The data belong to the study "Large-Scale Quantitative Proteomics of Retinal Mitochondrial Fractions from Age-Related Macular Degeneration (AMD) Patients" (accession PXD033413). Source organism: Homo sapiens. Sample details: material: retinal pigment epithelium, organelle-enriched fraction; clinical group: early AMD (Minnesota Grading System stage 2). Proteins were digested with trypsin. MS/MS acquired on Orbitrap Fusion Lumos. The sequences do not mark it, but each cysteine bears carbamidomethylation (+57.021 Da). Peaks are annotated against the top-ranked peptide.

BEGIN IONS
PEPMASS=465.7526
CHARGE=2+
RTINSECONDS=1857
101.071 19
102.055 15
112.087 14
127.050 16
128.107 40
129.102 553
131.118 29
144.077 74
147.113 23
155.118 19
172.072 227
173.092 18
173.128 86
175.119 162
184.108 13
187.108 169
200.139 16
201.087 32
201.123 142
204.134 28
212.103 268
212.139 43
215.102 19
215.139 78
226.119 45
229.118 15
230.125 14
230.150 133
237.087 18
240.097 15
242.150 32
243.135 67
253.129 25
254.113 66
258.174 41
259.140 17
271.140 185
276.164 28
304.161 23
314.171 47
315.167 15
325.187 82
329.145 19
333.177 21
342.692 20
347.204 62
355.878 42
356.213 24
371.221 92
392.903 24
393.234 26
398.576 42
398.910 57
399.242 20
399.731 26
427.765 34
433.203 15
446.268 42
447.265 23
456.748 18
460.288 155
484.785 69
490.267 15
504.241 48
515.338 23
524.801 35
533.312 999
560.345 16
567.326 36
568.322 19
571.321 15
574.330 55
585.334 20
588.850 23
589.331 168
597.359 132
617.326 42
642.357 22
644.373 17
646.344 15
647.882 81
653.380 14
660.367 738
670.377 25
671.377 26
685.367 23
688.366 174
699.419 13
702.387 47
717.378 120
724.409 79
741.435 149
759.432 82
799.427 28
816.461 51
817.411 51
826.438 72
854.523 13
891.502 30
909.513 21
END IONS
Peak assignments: y1 at 175.119, y2 at 276.164, y3 at 347.204, y4 at 460.288, y5 at 589.331, y6 at 660.367, y7 at 759.432, y8 at 816.461, b2 at 172.072, b3 at 271.140, y2-NH3 at 259.140, y5-H2O at 571.321, y6-H2O at 642.357, y8-NH3 at 799.427, y8-H2O++ at 399.731, b3-H2O at 253.129, b3-NH3 at 254.113, a2 at 144.077, precursor-H2O++ at 456.748, internal AEL at 314.171, immonium E at 102.055, immonium R-NH3 at 112.087
What it could be: {"NGVAELATR": "near certain"}
PTMs: none
Elemental formula: C38H67N13O14
Calculated monoisotopic mass: 929.4930 Da
Mass error: -2.6 ppm
Share of listed intensity explained: 30%
Bond coverage: 8 of 8
Order taken from the database: none